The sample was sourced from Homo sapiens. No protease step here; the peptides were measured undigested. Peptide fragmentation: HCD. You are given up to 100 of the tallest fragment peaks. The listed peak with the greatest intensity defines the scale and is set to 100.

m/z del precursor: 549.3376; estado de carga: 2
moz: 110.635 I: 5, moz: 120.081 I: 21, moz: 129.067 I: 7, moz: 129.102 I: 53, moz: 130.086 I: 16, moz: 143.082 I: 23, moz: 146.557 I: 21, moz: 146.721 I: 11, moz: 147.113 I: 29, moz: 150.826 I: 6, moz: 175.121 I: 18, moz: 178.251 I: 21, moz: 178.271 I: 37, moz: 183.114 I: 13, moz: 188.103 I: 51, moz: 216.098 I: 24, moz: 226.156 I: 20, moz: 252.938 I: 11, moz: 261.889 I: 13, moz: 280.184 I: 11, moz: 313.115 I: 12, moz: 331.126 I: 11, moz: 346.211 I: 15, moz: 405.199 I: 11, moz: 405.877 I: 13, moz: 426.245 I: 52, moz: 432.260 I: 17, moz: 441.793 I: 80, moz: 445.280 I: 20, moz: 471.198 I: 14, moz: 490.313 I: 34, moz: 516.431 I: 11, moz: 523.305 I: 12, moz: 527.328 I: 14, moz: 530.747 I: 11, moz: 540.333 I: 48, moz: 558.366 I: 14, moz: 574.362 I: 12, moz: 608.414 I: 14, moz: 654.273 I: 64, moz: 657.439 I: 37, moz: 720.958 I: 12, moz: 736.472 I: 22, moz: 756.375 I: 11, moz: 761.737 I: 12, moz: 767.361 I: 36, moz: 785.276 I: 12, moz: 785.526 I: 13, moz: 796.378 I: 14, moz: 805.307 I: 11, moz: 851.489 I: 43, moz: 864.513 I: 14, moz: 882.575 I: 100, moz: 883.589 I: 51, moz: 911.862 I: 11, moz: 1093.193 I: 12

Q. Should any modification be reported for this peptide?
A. No, none to report.

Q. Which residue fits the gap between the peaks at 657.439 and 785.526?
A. They sit 128.087 apart, and that matches lysine (K) (residue mass 128.095).

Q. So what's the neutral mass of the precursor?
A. 1096.661 Da, the result of (m/z minus 1.00728) times 2.

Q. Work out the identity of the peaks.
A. 147.113 y1; 346.211 y3; 445.280 y4; 558.366 y5; 657.439 y6; 785.526 y7; 882.575 y8; 441.793 y8^2; 216.098 b2; 129.102 y1-H2O; 130.086 y1-NH3; 188.103 a2; 540.333 prec-H2O^2; 608.414 int(PKVIVA)

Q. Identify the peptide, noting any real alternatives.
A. NTPKVIVAQK
Assignment confidence: 99%
Lower-ranked matches: -

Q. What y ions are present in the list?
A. y1, y3, y4, y5, y6, y7 and y8.

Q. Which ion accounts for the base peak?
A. m/z 882.575 is assigned as y8, that is, the last 8 residues (PKVIVAQK), charge 1+.